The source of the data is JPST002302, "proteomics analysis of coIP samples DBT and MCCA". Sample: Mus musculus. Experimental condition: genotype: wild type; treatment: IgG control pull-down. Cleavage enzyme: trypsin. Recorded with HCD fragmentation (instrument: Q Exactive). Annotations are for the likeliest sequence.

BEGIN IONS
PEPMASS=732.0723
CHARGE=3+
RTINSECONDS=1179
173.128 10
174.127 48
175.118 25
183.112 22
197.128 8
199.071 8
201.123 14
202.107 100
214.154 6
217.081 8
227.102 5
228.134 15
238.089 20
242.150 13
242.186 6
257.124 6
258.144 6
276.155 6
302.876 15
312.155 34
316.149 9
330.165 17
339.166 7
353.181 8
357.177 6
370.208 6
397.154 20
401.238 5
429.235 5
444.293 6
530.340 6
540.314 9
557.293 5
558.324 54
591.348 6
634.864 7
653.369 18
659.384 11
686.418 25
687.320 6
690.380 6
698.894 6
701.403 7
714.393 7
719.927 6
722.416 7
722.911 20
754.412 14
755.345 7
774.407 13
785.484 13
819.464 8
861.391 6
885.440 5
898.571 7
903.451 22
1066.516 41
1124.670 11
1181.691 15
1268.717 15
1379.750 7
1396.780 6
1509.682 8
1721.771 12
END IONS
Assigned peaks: y6 = 558.324, y7 = 686.418, y8 = 785.484, y9 = 898.571, y11 = 1124.670, y12 = 1181.691, y12++ = 591.348, y13 = 1268.717, y13++ = 634.864, y14 = 1396.780, y14++ = 698.894, y16++ = 819.464, b2 = 201.123, b3 = 330.165, b4 = 429.235, b5 = 557.293, y6-H2O = 540.314, y14-NH3 = 1379.750, y14-NH3++ = 690.380, y15-NH3++ = 754.412, b2-H2O = 183.112, b3-H2O = 312.155, a2 = 173.128, a4 = 401.238, int. ASV = 258.144, int. SEV = 316.149, int. EVQ-H2O = 339.166, int. EVQ = 357.177, int. QLQ = 370.208
Proposed sequence: LSEVQLQQSGPELVKPGASVK
Estimated confidence: 99%
Could also be: none found
Precursor error: -2.5 ppm
Matched intensity: 40%
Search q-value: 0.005
Observed mass: 2193.195 Da
Residues the ladder does not order: L1-S2, L6-Q7, P11-E12, P16-K21